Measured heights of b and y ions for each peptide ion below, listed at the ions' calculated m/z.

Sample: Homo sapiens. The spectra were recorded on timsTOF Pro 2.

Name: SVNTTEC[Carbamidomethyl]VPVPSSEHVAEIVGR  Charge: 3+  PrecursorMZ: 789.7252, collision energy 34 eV
(402.198 5229) "b4"
(632.289 8012) "b6"
(640.833 7680) "y12++"
(690.367 2384) "y13++"
(738.894 9999) "y14++"
(788.428 6225) "y15++"
(868.443 3047) "y16++"
(891.388 6557) "b8"
(983.489 6620) "y18++"
(1034.012 6093) "y19++"
(1091.034 5229) "y20++"
(1280.659 1390) "y12"

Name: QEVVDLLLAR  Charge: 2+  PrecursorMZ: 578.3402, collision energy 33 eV
(357.177 4255) "b3"
(359.240 5585) "y3"
(472.324 5317) "y4"
(585.408 9999) "y5"
(700.435 8935) "y6"
(799.504 7870) "y7"
(898.572 4201) "y8"
(1027.615 3191) "y9"

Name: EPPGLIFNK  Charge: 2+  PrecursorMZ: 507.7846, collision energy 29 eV
(261.156 5683) "y2"
(408.224 9179) "y3"
(521.308 9247) "y4"
(634.392 6645) "y5"
(691.414 9999) "y6"
(788.466 7465) "y7"

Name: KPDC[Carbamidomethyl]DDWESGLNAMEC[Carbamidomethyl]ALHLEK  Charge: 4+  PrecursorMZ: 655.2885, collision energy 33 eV
(341.182 3230) "b3"
(389.239 2112) "y3"
(459.177 4284) "b7++"
(523.698 3757) "b8++"
(526.298 4597) "y4"
(565.770 3291) "y9++"
(567.214 4658) "b9++"
(601.289 3386) "y10++"
(616.240 2610) "b5"
(639.382 1739) "y5"
(658.310 5185) "y11++"
(710.420 3850) "y6"
(731.266 9999) "b6"
(743.363 6118) "y13++"
(786.879 2981) "y14++"
(851.400 5185) "y15++"
(870.450 1677) "y7"
(917.346 1335) "b7"
(999.493 2422) "y8"
(1046.388 2236) "b8"
(1130.533 1925) "y9"
(1133.420 2888) "b9"
(1190.442 2236) "b10"
(1315.613 2671) "y11"

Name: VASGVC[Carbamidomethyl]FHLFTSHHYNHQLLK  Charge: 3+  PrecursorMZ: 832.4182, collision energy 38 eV
(258.145 592) "b3"
(414.235 5395) "b5"
(721.334 4802) "b7"
(887.960 5854) "y14++"
(915.505 3552) "y7"
(1041.510 9999) "y16++"
(1118.529 5986) "b19++"
(1198.589 1776) "y20++"
(1637.855 3750) "y13"

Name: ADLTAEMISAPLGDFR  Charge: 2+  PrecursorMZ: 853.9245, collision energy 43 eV
(322.187 5903) "y2"
(401.203 6391) "b4"
(437.214 3974) "y3"
(472.240 3852) "b5"
(494.236 5244) "y4"
(601.283 6147) "b6"
(607.320 4794) "y5"
(704.373 9999) "y6"
(732.323 5820) "b7"
(775.410 5122) "y7"
(845.407 2622) "b8"
(862.442 9833) "y8"
(932.439 3401) "b9"
(975.526 4917) "y9"
(1003.477 3606) "b10"
(1106.566 7499) "y10"
(1235.609 1311) "y11"
(1306.646 4509) "y12"
(1407.694 2090) "y13"

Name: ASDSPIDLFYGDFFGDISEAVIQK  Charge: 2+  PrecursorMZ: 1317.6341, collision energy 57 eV
(275.171 2873) "y2"
(361.135 3830) "b4"
(388.255 3086) "y3"
(458.188 3332) "b5"
(487.324 1631) "y4"
(558.361 2269) "y5"
(571.272 4751) "b6"
(686.299 6879) "b7"
(687.404 461) "y6"
(774.436 4433) "y7"
(799.383 4184) "b8"
(887.520 2198) "y8"
(946.452 9999) "b9"
(1002.547 2766) "y9"
(1059.568 2658) "y10"
(1109.515 5922) "b10"
(1166.536 4397) "b11"
(1206.636 1880) "y11"
(1281.563 2021) "b12"
(1353.705 3298) "y12"
(1468.732 922) "y13"
(1525.753 2198) "y14"
(1688.817 1880) "y15"

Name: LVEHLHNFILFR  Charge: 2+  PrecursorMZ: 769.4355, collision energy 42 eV
(322.187 4768) "y2"
(342.202 4340) "b3"
(435.271 4340) "y3"
(479.261 5161) "b4"
(548.355 3523) "y4"
(592.345 2634) "b5"
(695.424 2348) "y5"
(729.404 3132) "b6"
(809.467 9999) "y6"
(843.447 3203) "b7"
(946.526 6689) "y7"
(990.516 5942) "b8"
(1059.610 3737) "y8"
(1196.669 3274) "y9"
(1325.711 1246) "y10"

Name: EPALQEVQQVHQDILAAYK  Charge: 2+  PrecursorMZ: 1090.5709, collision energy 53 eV
(381.213 5849) "y3"
(452.250 9999) "y4"
(565.334 5092) "y5"
(668.325 3962) "b6"
(678.419 3081) "y6"
(767.393 5092) "b7"
(895.452 5219) "b8"
(921.504 4780) "y8"
(1058.563 3332) "y9"
(1413.749 4087) "y12"
(1502.723 1257) "b13"

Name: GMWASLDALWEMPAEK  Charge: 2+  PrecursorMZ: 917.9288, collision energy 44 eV
(276.155 3420) "y2"
(375.149 3562) "b3"
(444.245 9999) "y4"
(446.186 1695) "b4"
(533.218 2500) "b5"
(575.286 4079) "y5"
(646.302 2298) "b6"
(704.328 5058) "y6"
(761.329 3276) "b7"
(832.366 1379) "b8"
(890.408 2213) "y7"
(945.450 2012) "b9"
(1003.492 4511) "y8"
(1074.529 2932) "y9"
(1131.529 2270) "b10"
(1189.556 1523) "y10"
(1260.572 1523) "b11"
(1302.640 2184) "y11"
(1389.672 1925) "y12"
(1460.709 833) "y13"

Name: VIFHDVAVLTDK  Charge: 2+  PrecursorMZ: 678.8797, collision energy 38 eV
(262.140 3833) "y2"
(363.187 3999) "y3"
(476.271 1444) "y4"
(497.287 5776) "b4"
(612.314 9999) "b5"
(646.377 2666) "y6"
(711.382 3000) "b6"
(745.445 2278) "y7"
(782.420 5165) "b7"
(860.472 3554) "y8"
(881.488 555) "b8"
(994.572 2722) "b9"
(997.531 2944) "y9"
(1144.600 2389) "y10"